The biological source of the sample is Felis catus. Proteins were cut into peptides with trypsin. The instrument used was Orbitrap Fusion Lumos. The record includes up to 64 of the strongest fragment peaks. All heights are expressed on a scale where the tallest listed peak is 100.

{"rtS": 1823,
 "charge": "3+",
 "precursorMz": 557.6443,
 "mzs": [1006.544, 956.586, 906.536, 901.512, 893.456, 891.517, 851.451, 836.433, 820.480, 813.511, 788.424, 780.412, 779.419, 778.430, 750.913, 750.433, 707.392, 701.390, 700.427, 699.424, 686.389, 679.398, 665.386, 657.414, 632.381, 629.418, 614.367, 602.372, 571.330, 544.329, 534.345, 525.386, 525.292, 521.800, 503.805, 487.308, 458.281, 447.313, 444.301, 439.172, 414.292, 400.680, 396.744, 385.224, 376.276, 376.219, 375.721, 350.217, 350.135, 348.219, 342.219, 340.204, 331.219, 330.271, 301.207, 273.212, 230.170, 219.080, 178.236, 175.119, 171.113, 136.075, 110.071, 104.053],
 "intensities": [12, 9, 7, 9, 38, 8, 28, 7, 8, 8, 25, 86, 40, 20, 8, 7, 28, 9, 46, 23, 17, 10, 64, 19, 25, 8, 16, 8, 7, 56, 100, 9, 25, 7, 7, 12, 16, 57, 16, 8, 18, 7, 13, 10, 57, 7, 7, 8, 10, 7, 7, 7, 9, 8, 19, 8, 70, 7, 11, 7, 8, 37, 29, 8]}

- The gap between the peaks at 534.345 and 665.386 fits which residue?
  The gap is 131.041, which matches methionine (M), residue mass 131.040.

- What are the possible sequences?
  IGEK(tmt)YADMSAK(tmt)
Chance of being right: 99%

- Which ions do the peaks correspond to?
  {"y1 +K(tmt)": 376.28, "y2 +A": 447.31, "y3 +S": 534.35, "y4 +M": 665.39, "y5 +D": 780.41, "y6 +A": 851.45, "y8^2+ +K(tmt)Y": 686.39, "y9^2+ +E": 750.91, "y10^2+ +G": 779.42, "b2 +IG": 171.11, "b4 +EK(tmt)": 657.41, "b5 +Y": 820.48, "b6 +A": 891.52, "b7 +D": 1006.54, "a4": 629.42, "int MS": 219.08, "int YAD": 350.14, "int EK(tmt)": 487.31, "int GEK(tmt)": 544.33, "int GEK(tmt)Y": 707.39, "imm(M)": 104.05, "imm(Y)": 136.08, "tag ion": 230.17}

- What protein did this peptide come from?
  ATP synthase peripheral stalk subunit OSCP, mitochondrial (ATP5PO, A0ABI7YNG7), residues 189 to 199.

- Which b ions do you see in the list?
  b2, b4, b5, b6 and b7.

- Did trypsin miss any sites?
  Missed sites: 1, after K4.